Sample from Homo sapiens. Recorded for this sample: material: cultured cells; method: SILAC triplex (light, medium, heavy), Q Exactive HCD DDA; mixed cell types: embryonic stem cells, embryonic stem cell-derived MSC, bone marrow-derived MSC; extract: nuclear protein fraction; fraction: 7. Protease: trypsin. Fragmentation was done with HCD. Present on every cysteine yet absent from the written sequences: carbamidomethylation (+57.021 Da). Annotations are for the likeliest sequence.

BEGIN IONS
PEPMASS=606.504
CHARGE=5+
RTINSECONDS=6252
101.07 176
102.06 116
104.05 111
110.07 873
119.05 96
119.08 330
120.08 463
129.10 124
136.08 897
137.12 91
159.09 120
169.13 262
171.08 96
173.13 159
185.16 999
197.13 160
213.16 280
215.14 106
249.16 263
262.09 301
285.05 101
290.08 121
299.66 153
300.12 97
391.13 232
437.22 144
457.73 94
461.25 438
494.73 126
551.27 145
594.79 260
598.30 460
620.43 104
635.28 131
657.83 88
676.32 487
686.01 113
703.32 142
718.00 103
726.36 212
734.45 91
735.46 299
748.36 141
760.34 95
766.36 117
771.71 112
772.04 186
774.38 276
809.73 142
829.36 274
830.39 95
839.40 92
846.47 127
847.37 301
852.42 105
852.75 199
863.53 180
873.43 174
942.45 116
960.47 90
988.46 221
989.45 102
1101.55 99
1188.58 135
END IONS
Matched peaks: 101.07 is imm. Q, 102.06 is imm. E, 110.07 is imm. H, 120.08 is imm. F, 136.08 is imm. Y, 159.09 is imm. W, 169.13 is int. PV-28, 185.16 is a2, 197.13 is int. PV, 213.16 is b2, 215.14 is int. IT, 262.09 is int. TC, 290.08 is int. CE, 299.66 is y6(2+), 391.13 is int. TCE, 437.22 is y8(2+), 461.25 is y5, 494.73 is y9(2+), 551.27 is y10(2+), 594.79 is y11(2+), 598.30 is y6, 676.32 is y12(2+), 686.01 is y18(3+), 726.36 is y7, 771.71 is y20(3+), 772.04 is y20(3+) 13C, 774.38 is y14(2+), 830.39 is y15-17(2+), 852.42 is y22(3+), 852.75 is y22(3+) 13C, 873.43 is y8, 988.46 is y9, 1101.55 is y10, 1188.58 is y11
Proposed peptides:
  VITCEIAWHNKEPVYSLDFQHGTAGR (0.90)
Modified residues: only the fixed ones | Theoretical neutral mass: 3027.4661 Da | Explained intensity: 68% | Bond coverage: 13 of 25 | Measured neutral mass: 3027.484 Da | Order not fixed by the main ion series: V1-I2, T3-C4, E5-I6, A7-W8, H9-E12, P13-V14, G22-R26